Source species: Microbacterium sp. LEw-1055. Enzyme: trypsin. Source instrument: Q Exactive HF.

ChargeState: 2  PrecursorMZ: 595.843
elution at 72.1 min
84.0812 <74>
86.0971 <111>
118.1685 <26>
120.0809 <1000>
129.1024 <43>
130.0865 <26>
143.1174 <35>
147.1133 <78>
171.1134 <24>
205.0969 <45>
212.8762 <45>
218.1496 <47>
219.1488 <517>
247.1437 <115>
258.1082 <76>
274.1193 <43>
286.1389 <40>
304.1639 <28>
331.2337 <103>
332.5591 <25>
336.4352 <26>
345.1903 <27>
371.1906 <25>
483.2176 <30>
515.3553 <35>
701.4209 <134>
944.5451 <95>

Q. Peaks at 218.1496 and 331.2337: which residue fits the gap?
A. The peaks are 113.0841 apart, matching leucine or isoleucine (L/I) with residue mass 113.0841.

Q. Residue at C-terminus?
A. K, that is, lysine.

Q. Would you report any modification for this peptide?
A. No, there is none to report.

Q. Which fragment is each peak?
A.
147.1133: y1 +K
218.1496: y2 +A
331.2337: y3 +L
515.3553: y5 +AI
701.4209: y7 +GE
944.5451: y10 +GSV
247.1437: b2 +VF
304.1639: b3 +G
129.1024: y1-H2O
130.0865: y1-NH3
219.1488: a2
205.0969: internal FG
258.1082: internal GEA
286.1389: internal VGE
371.1906: internal GEAI
84.0812: immonium K-NH3
86.0971: immonium L/I
120.0809: immonium F

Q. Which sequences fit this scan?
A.
- VFGSVGEAILAK | 0.99

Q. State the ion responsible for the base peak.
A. m/z: 120.0809 | Ion: immonium F | Description: the immonium ion of phenylalanine

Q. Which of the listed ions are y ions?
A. y1, y2, y3, y5, y7 and y10.

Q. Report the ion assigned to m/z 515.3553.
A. The signal at m/z 515.3553 corresponds to y5, namely the last 5 residues (AILAK), charge 1+.